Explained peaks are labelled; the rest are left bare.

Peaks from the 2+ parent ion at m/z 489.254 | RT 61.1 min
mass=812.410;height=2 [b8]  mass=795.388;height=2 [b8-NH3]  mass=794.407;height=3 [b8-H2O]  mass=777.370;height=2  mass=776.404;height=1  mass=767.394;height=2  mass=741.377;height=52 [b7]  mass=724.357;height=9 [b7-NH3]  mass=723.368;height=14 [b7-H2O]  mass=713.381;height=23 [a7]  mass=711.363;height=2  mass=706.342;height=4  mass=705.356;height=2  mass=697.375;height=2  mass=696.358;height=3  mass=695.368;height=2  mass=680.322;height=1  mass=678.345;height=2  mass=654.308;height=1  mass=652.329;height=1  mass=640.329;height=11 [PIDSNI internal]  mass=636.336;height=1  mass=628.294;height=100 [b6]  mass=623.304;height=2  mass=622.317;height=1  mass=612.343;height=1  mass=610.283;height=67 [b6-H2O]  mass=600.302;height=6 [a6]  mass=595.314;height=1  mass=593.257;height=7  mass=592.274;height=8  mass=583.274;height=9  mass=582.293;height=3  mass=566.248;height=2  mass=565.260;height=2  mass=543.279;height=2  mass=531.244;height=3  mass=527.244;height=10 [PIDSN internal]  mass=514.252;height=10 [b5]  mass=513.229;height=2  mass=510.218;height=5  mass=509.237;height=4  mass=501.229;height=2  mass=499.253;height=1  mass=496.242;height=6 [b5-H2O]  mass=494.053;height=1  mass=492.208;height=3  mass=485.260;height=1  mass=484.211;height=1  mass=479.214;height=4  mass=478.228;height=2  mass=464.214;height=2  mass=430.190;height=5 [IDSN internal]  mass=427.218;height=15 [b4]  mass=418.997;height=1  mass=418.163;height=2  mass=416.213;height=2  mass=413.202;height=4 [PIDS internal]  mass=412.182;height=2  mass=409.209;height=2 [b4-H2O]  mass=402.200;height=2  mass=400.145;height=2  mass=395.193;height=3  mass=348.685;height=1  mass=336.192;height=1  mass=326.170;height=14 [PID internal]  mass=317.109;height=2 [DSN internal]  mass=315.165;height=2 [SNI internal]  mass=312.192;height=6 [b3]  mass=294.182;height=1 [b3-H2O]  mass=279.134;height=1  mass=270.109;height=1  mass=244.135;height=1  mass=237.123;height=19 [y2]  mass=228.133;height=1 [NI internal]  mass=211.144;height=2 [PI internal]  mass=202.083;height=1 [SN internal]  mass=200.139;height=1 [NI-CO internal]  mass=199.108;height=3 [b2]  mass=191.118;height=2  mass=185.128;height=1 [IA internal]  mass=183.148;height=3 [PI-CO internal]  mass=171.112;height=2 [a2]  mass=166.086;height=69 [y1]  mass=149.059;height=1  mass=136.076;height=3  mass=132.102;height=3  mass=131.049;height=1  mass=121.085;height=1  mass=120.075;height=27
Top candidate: TPIDSNIAF
How sure: confident
Close rivals: none found
Modifications: none | Theoretical neutral mass: 976.4866 Da | Explained intensity: 75% | Bonds covered: 7 of 8 | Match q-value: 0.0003 | Observed mass: 976.493 Da | Order not fixed by the main ion series: T1-P2

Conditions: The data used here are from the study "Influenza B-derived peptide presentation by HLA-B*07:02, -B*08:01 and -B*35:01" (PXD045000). Species: Homo sapiens. Recorded for this sample: strain: C1R.B*35:01; material: B-lymphoblastoid cells; genotype: transfected with HLA-B*35:01; treatment: uninfected; extract: HLA class I peptides immunopurified with W6/32 antibody; fraction: pool 1. Protease digestion: not performed. Data were collected on Q Exactive.